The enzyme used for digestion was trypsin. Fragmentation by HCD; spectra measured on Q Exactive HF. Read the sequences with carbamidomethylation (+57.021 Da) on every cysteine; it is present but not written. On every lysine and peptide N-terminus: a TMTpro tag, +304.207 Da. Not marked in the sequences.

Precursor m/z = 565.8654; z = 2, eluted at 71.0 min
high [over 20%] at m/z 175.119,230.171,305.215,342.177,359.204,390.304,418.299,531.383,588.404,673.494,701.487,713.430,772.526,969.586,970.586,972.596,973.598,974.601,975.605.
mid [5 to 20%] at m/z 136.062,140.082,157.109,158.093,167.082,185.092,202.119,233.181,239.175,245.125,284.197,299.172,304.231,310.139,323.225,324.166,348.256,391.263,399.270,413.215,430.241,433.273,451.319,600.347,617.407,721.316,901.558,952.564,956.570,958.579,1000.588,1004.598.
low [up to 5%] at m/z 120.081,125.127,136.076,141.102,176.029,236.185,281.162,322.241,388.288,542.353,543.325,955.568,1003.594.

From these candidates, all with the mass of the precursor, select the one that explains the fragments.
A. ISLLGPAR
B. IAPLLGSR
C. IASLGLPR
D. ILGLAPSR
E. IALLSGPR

ILGLAPSR, labeled D. b and y ion matches: 3 for A, 3 for B, 3 for C, 11 for D and 3 for E.

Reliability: secure
Peak assignments:
y1-H2O: 157.11
y1-NH3: 158.09
PS-H2O internal: 167.08
y1: 175.12
PS internal: 185.09
y2-NH3: 245.13
LGL internal: 284.20
whole tag: 305.22
y3-NH3: 342.18
y3: 359.20
a1: 390.30
y4-NH3: 413.22
b1: 418.30
y4: 430.24
b2: 531.38
y5: 543.33
b3: 588.40
y6: 600.35
a4: 673.49
b4: 701.49
y7: 713.43
b5: 772.53